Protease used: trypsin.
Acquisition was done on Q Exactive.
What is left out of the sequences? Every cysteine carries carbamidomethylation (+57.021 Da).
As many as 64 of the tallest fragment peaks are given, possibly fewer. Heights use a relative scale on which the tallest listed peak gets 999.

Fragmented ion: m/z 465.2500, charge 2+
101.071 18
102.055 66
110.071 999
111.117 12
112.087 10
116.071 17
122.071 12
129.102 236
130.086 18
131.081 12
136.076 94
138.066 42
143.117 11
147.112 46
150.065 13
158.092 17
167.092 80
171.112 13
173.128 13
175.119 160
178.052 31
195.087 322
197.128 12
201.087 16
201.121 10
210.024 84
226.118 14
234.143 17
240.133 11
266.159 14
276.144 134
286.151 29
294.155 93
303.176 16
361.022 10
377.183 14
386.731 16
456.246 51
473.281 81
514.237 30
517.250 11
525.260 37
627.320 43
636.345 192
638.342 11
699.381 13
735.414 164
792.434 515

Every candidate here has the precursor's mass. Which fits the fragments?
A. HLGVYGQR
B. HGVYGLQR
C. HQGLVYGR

Candidate B, HGVYGLQR.

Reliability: very high
Ions assigned:
ion	m/z
imm(Q)	101.071
imm(H)	110.071
imm(R-NH3)	112.087
imm(Y)	136.076
GL-CO internal	143.117
y(1)-NH3	158.092
a(2)	167.092
GL internal	171.112
y(1)	175.119
b(2)	195.087
a(3)	266.159
b(3)-H2O	276.144
y(2)-NH3	286.151
b(3)	294.155
y(2)	303.176
GVYG internal	377.183
precursor-H2O++	456.246
y(4)	473.281
b(5)	514.237
b(6)	627.320
y(5)	636.345
y(6)	735.414
y(7)	792.434